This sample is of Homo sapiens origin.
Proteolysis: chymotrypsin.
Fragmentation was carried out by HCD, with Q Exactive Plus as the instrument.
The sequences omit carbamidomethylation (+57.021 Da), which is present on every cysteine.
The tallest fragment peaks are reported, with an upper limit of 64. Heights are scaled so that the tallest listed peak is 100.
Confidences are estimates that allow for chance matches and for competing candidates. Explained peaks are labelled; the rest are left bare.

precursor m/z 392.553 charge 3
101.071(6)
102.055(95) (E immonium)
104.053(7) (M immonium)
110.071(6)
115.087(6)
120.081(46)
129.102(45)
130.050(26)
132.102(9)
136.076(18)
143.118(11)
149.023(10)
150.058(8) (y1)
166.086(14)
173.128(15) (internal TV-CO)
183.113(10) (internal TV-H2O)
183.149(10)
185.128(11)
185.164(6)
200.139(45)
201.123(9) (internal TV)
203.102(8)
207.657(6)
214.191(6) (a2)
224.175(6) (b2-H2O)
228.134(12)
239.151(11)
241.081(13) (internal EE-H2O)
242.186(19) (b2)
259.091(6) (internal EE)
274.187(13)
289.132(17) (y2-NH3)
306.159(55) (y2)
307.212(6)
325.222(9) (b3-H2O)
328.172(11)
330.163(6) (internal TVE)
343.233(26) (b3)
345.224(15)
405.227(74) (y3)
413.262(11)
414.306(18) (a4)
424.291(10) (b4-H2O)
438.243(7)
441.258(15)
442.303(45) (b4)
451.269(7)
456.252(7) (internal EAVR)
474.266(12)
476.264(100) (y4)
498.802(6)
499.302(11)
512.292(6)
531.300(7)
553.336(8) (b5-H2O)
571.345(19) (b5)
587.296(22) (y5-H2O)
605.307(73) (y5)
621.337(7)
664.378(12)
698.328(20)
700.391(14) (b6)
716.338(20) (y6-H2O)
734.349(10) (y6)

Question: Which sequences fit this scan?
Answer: {"KLTVEEAVRM": "very high, 99%"}

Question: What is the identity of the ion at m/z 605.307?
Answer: Ion y5 is the peak at m/z 605.307: the last 5 residues (EAVRM), charge 1+.

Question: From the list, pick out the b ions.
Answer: b2, b3, b4, b5 and b6.

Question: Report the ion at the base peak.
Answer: m/z 476.264 represents y4, namely the last 4 residues (AVRM), charge 1+.

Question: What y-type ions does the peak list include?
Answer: y1, y2, y3, y4, y5 and y6.